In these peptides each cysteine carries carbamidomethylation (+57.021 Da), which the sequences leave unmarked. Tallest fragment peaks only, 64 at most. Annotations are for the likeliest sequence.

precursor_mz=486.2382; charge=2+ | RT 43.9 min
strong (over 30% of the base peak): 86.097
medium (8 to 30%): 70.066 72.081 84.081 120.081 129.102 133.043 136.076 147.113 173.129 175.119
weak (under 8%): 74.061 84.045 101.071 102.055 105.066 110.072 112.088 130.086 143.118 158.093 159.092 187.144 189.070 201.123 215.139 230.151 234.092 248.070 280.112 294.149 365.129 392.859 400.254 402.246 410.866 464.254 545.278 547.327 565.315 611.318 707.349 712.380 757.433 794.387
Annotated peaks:
86.10  immonium L/I
84.08  immonium K-NH3
120.08  immonium F
129.10  y(1)-H2O
133.04  immonium C(cam)
173.13  a(2)
147.11  y(1)
130.09  y(1)-NH3
294.15  y(2)
794.39  y(7)-CH4SO
400.25  y(4)-CH4SO
201.12  b(2)
365.13  internal-CFG
547.33  y(5)-CH4SO
464.25  y(4)
230.15  y(2)-CH4SO
248.07  internal-SC
611.32  y(5)
Leading candidate: LSCFGLM[Oxidation]K
Estimated probability: 0.99
Elemental formula: C42H70N10O12S2; Monoisotopic mass: 970.4616 Da; Mass error: +0.2 ppm; Matched intensity: 66%; Bond coverage: 5 of 7; Observed mass: 970.462 Da

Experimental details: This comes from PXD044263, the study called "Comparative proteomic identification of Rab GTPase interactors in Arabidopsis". The analysed material came from Arabidopsis thaliana. Protein digestion was performed with trypsin. Instrument | Q Exactive.